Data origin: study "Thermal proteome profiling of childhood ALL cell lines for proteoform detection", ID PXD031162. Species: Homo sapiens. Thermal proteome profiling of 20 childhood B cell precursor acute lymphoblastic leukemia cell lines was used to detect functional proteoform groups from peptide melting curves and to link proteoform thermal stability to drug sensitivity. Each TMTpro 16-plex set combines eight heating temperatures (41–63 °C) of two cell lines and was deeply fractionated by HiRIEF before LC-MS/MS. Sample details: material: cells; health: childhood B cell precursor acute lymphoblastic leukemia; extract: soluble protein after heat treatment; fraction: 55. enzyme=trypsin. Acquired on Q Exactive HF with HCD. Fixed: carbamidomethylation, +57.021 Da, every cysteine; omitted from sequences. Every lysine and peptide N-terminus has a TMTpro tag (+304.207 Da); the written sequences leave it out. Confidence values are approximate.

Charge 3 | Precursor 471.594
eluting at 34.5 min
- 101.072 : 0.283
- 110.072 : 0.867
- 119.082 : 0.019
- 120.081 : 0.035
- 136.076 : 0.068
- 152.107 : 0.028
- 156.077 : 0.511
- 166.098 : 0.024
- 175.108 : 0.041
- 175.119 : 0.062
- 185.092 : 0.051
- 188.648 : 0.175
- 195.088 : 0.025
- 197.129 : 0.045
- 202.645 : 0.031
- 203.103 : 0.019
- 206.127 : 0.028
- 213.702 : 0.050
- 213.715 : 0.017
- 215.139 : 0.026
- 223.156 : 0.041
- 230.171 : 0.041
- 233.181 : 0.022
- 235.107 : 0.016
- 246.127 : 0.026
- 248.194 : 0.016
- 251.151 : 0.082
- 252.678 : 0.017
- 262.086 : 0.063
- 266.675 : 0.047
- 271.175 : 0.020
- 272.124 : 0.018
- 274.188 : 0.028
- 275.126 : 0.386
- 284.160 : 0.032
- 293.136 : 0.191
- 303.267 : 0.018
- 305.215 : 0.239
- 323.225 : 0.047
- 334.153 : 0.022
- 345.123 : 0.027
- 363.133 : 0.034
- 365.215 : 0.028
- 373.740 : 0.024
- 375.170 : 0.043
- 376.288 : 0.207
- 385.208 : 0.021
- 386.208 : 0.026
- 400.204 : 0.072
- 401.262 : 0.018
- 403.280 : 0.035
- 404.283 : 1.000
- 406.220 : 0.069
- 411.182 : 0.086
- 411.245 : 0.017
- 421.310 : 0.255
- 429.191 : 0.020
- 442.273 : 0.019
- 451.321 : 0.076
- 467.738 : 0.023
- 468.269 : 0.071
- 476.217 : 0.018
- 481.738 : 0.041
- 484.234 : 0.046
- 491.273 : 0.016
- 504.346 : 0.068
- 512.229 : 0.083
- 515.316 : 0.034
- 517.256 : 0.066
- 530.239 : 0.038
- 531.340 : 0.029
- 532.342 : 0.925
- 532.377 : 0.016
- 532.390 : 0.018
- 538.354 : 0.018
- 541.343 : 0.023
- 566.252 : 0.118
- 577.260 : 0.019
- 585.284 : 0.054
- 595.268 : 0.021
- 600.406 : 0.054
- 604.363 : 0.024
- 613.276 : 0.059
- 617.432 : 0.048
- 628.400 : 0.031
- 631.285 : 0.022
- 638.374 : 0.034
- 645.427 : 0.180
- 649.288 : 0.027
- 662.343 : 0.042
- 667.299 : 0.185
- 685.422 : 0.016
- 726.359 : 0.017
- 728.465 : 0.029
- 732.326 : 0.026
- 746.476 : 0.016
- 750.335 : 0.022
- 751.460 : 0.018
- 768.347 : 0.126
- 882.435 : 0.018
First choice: VQLTTCIHH [99%]
Calculated mass: 1411.7567 Da
Intensity explained: 73%
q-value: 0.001
Protein match: Importin-7 (IPO7, O95373)
Protein's organism: Homo sapiens
Fragment ions:
immonium Q	101.072
immonium H	110.072
y1	156.077
int. TT-CO	175.108
int. TT-H2O	185.092
int. LT-H2O	197.129
int. TT	203.103
int. LT	215.139
int. IH-CO	223.156
int. IH	251.151
int. TC	262.086
y2-H2O	275.126
y2	293.136
tag ion	305.215
y5 2+	334.153
int. TTC-H2O	345.123
int. TTC	363.133
int. TCI	375.170
a1	376.288
b1	404.283
y3	406.220
int. CIH	411.182
int. LTTC	476.217
a2	504.346
int. TCIH	512.229
b2-NH3	515.316
b2	532.342
y4	566.252
a3	617.432
b3-NH3	628.400
b3	645.427
y5-H2O	649.288
y5	667.299
b4-H2O	728.465
b4	746.476
y6-H2O	750.335
y6	768.347